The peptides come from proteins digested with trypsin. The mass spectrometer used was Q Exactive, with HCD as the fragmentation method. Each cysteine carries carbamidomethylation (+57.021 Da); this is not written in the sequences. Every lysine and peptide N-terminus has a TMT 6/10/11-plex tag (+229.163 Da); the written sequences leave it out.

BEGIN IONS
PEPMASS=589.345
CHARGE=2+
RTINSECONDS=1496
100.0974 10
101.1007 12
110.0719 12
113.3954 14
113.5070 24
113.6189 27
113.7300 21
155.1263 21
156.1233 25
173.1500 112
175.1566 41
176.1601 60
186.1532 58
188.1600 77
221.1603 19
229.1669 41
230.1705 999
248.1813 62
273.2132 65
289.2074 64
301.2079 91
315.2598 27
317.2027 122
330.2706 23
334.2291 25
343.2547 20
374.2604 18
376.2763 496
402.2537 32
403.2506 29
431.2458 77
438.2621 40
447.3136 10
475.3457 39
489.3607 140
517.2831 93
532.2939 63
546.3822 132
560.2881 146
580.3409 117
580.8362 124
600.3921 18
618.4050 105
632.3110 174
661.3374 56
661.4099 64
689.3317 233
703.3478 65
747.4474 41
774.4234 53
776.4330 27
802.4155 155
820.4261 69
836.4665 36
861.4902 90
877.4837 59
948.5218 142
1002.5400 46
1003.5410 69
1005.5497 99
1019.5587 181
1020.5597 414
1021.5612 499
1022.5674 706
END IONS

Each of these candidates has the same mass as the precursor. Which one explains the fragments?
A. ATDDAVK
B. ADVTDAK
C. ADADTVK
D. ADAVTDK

The peptide is ATDDAVK (A). Matched ions (b and y): 12 for A, 5 for B, 6 for C and 4 for D.

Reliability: 0.99
Peak identities:
230.1705: tag ion
273.2132: a(1)
301.2079: b(1)
374.2604: a(2)
376.2763: y(1)
402.2537: b(2)
475.3457: y(2)
517.2831: b(3)
546.3822: y(3)
580.3409: precursor-18^2+
580.8362: precursor-17^2+
632.3110: b(4)
661.4099: y(4)
703.3478: b(5)
774.4234: a(6)
776.4330: y(5)
802.4155: b(6)
877.4837: y(6)